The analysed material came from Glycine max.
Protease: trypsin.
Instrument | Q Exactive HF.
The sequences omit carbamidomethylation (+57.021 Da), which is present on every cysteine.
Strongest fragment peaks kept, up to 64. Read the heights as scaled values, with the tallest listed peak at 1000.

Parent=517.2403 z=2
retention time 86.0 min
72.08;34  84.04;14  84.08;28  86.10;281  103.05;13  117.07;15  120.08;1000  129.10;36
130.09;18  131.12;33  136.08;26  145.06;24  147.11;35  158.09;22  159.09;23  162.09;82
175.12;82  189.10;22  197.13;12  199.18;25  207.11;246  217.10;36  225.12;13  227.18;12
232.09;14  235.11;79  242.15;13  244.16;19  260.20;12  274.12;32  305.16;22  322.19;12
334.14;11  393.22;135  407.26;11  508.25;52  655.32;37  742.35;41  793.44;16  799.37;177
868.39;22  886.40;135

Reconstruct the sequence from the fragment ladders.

The precursor ion at m/z 517.2403 carries charge 2+, so its neutral mass is 1032.466 Da.

The y-ion series, read from the C-terminus, with a start of 19.018 (water plus a proton):
y1 175.12: +156.10 = R
y2 322.19: +147.07 = F
y3 393.22: +71.03 = A
y4 508.25: +115.03 = D
y5 655.32: +147.07 = F
y6 742.35: +87.03 = S
y7 799.37: +57.02 = G
y8 886.40: +87.03 = S
Delta mass, final y ion to intact peptide (MH+): 147.07 = F

FSGSFDAFR is the matched peptide, and its calculated mass is 1032.466 Da.

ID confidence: very strong
Ions assigned:
y1	175.12
y2	322.19
y3	393.22
y4	508.25
y5	655.32
y6	742.35
y7	799.37
y8	886.40
b2	235.11
y1-17	158.09
y2-17	305.16
y8-18	868.39
b2-18	217.10
b3-18	274.12
a2	207.11
SG-28 internal	117.07
SG internal	145.06
SGS internal	232.09
FDA internal	334.14
imm. F	120.08